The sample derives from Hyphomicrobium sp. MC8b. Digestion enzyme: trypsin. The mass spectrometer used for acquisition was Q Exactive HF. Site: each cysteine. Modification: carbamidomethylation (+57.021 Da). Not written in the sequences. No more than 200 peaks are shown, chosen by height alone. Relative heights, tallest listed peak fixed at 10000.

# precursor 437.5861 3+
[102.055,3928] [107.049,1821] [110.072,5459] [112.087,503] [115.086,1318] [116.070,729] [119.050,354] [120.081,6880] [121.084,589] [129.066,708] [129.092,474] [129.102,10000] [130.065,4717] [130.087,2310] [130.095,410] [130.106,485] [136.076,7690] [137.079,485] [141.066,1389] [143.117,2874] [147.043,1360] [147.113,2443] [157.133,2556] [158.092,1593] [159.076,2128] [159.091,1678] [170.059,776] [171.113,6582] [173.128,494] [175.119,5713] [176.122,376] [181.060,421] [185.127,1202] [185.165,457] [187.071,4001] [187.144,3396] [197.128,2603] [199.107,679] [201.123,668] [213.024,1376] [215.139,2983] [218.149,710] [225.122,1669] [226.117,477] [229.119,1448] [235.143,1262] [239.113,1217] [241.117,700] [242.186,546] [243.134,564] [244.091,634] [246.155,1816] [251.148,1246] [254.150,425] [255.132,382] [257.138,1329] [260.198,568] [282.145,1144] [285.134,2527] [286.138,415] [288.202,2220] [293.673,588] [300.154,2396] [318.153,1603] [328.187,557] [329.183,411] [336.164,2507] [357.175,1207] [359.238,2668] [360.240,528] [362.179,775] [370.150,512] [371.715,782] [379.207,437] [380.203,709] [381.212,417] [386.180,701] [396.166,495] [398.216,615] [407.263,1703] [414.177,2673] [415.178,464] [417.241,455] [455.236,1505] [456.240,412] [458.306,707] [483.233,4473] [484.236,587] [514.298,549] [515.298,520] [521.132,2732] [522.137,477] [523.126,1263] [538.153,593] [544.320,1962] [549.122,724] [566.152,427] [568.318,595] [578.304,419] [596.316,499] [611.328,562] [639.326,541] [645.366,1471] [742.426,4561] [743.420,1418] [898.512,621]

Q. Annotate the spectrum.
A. imm. E at 102.055, imm. H at 110.072, imm. F at 120.081, imm. F M+1 at 121.084, y1-H2O at 129.102, y1-NH3 at 130.087, a2 at 143.117, y1 at 147.113, b2 at 171.113, y2-H2O at 242.186, internal GVP at 254.150, y2 at 260.198, b3-H2O at 282.145, b3 at 300.154, internal PTH-H2O at 318.153, internal PTH at 336.164, internal GEIG at 357.175, y6(2+) at 371.715, internal THF at 386.180, internal HFI at 398.216, y3 at 407.263, internal PTHF at 483.233, internal PTHF M+1 at 484.236, y4 at 544.320, internal PTHFI at 596.316, y5 at 645.366, y6 at 742.426, y8 at 898.512

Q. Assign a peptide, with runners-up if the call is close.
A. LGEIGVPTHFIK [secure]

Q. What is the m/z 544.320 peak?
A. The ion at m/z 544.320 is y4, corresponding to the last 4 residues (HFIK), charge 1+.

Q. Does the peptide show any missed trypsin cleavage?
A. No, none.

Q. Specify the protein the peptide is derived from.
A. Phosphoribosylaminoimidazole-succinocarboxamide synthase (purC, A0A1I7N3K6, Hyphomicrobium facile), residues 61 to 72.

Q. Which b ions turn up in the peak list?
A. b2 and b3.